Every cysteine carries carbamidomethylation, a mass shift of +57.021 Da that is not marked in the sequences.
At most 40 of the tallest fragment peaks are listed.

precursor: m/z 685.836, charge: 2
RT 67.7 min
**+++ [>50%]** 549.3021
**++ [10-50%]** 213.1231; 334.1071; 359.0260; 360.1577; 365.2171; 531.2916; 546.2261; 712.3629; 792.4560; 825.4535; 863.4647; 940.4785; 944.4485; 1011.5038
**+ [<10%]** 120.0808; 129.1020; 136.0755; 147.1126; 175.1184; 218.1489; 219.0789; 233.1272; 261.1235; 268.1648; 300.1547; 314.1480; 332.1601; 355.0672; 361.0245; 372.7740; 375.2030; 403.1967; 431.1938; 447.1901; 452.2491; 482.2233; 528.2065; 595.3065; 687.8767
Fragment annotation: 120.0808 (F immonium) | 129.1020 (y_1-H2O) | 136.0755 (Y immonium) | 147.1126 (y_1) | 213.1231 (b_2) | 218.1489 (y_2) | 219.0789 (int. M(ox)A) | 261.1235 (int. IM(ox)) | 300.1547 (int. ADL) | 332.1601 (a_3) | 334.1071 (int. M(ox)AD) | 360.1577 (b_3) | 365.2171 (y_3) | 403.1967 (a_4) | 431.1938 (b_4) | 447.1901 (int. IM(ox)AD) | 452.2491 (y_4) | 482.2233 (b_5-CH4SO) | 528.2065 (b_5-H2O) | 531.2916 (y_5-H2O) | 546.2261 (b_5) | 549.3021 (y_5) | 595.3065 (b_6-CH4SO) | 712.3629 (y_6) | 825.4535 (y_7) | 940.4785 (y_8) | 1011.5038 (y_9)
Assignment: (fo)-AIM(ox)ADLYPSFAK
Match confidence: probable
Other possibilities: none
Mods: formylation on the N-terminus and oxidation on M3
Theoretical neutral mass: 1369.6588 Da
Intensity explained: 84%

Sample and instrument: Species of origin: Chlamydomonas reinhardtii. The study examines how UV-B exposure changes the proteome of the green alga Chlamydomonas reinhardtii, with attention to photoprotection and light-harvesting complex proteins. Cells were exposed to UV-B or kept under a UV-B-blocking filter, both under dim white light, for 16 h, in three biological replicates each. Sample conditions: material: cells, membrane-enriched pellet; treatment: UV-B; time: 16 h; medium: High Salt Medium. The peptides result from digestion with trypsin. Run on Q Exactive HF.